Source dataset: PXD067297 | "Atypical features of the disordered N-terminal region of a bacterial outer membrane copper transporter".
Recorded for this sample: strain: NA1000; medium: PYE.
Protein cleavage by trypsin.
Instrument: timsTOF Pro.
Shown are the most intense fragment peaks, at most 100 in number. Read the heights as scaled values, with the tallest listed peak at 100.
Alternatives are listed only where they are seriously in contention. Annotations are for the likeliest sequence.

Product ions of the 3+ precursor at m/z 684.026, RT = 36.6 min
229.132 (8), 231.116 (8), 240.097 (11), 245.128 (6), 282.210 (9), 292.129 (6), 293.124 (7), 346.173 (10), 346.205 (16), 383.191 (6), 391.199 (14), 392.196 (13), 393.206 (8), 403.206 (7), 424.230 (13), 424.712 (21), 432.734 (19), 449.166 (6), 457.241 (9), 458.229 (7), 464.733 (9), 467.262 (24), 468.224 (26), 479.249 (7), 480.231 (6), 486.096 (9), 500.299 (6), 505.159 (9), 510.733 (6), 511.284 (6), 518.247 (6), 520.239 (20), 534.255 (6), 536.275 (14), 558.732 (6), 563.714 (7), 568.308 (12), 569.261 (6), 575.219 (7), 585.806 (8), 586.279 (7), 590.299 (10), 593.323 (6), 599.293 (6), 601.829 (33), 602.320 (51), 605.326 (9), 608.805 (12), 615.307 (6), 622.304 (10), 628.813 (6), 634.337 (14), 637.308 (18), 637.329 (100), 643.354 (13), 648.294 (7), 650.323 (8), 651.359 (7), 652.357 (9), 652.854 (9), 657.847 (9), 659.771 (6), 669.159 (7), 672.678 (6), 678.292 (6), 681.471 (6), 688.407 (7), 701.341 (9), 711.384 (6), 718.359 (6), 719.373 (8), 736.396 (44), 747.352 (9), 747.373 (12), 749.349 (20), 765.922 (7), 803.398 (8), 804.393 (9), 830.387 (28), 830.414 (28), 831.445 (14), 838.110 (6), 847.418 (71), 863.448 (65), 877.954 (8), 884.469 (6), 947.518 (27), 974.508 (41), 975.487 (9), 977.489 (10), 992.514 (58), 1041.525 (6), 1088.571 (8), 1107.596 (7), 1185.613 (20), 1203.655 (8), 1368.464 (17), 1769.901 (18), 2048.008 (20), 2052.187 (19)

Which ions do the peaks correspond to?
346.205 [y3] | 637.329 [y5] | 736.396 [y6] | 432.734 [y7++] | 992.514 [y8] | 601.829 [y10++] | 652.357 [y11++] | 765.922 [y13++] | 391.199 [b3] | 520.239 [b4] | 747.373 [b6] | 457.241 [y4-NH3] | 719.373 [y6-NH3] | 847.418 [y7-NH3] | 975.487 [y8-NH3] | 1088.571 [y9-NH3] | 1185.613 [y10-NH3] | 593.323 [y10-NH3++] | 643.354 [y11-H2O++] | 1769.901 [y15-H2O] | 245.128 [b2-H2O] | 615.307 [b5-H2O] | 830.414 [b7-H2O] | 1041.525 [b9-NH3] | 467.262 [int PIQQ] | 534.255 [int YQEL] | 652.854 [y11++ isotope]

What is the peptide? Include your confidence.
VYQELNTPIQQVYQAQK
Confidence: high, 99%
Competing matches: none close

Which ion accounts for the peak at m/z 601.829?
The peak at m/z 601.829 is y10++: the last 10 residues (PIQQVYQAQK), charge 2+.

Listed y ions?
y3, y5, y6, y7, y8, y10, y11 and y13.

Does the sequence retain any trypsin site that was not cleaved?
There are none.